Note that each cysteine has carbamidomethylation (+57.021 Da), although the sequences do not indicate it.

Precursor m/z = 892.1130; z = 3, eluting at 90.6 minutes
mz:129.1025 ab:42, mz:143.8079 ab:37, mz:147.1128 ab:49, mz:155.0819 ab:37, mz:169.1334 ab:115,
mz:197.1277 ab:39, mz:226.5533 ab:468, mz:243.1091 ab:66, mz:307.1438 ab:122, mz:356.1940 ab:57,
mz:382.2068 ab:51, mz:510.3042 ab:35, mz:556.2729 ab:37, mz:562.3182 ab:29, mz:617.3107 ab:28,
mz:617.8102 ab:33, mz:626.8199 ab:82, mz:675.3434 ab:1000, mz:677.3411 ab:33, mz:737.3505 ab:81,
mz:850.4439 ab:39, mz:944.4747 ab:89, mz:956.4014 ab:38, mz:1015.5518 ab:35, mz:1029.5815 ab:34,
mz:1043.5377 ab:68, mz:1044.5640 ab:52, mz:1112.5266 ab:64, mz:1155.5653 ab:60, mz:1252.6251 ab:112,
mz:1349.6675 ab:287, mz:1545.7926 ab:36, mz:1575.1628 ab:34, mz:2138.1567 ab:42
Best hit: GANLAEMTNAGVPVPPGFTITTEVCK
Confidence in the match: 0.90
Alternative assignments: nothing close
Modifications: only the fixed ones
Elemental formula: C116H188N30O38S2
Monoisotopic mass: 2673.3142 Da
Mass error: +1.1 ppm
Organism: Fervidobacterium gondwanense
Fragment matches: 129.1025 y1-H2O; 147.1128 y1; 155.0819 internal PG; 169.1334 internal VP-CO; 197.1277 internal VP; 243.1091 b3; 307.1438 y2; 356.1940 b4; 556.2729 b6; 617.8102 y11-H2O++; 626.8199 y11++; 675.3434 y12++; 737.3505 y6; 1155.5653 y10; 1252.6251 y11; 1349.6675 y12; 1545.7926 y14

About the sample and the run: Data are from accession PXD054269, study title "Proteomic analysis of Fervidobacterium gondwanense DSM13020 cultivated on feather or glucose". Organism: Fervidobacterium gondwanense DSM 13020. Sample details: strain: DSM 13020; genome: CP126501. Digestion protease: trypsin. Data were collected on Orbitrap Exploris 480.